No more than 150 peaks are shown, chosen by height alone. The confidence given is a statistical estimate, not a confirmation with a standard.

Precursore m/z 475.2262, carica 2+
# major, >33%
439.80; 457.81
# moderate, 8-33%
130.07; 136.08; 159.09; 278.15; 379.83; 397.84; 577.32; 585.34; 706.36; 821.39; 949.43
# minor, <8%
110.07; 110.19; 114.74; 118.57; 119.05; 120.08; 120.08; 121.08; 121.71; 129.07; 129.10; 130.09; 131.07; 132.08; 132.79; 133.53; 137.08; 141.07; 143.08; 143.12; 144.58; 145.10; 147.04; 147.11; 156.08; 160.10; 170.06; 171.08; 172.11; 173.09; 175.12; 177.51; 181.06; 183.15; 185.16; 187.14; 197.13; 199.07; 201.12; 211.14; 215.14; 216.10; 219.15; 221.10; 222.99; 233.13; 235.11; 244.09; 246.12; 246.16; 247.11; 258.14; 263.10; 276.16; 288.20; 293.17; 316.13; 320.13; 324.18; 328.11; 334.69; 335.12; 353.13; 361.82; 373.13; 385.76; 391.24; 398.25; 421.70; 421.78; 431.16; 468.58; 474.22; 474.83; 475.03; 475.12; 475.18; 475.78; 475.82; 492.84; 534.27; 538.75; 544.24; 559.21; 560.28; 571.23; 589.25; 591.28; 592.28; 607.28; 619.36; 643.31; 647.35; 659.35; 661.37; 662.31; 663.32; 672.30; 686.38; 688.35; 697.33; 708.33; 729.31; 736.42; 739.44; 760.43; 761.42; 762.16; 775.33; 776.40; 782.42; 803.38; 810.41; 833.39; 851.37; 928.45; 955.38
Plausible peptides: {"[Carbamidomethyl]-ADEWLMK": "probable"}
PTMs: carbamidomethylation on the N-terminus | Formula: C42H64N10O13S | Calculated mass: 948.4375 Da | Neutral mass: 948.438 Da
Peak annotations: 147.11 [y1], 278.15 [y2], 391.24 [y3], 577.32 [y4], 706.36 [y5], 821.39 [y6], 129.07 [b1], 244.09 [b2], 373.13 [b3], 559.21 [b4], 672.30 [b5], 129.10 [y1-H2O], 130.09 [y1-NH3], 688.35 [y5-H2O], 803.38 [y6-H2O], 216.10 [a2], 431.16 [internal DEW], 544.24 [internal DEWL], 159.09 [imm. W], 160.10 [imm. W isotope]

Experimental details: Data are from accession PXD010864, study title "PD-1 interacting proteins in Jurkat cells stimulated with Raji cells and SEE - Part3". Sample: Homo sapiens. Sample conditions: strain: Jurkat T cells with Raji B cells; material: cell lysate; extract: Strep-Tactin affinity purification of PD-1 complexes. The digesting enzyme was trypsin. What were the spectra measured on? Orbitrap Fusion Lumos. These are deconvoluted peaks, so an ion of higher charge, the precursor included, can appear at its 1+ m/z.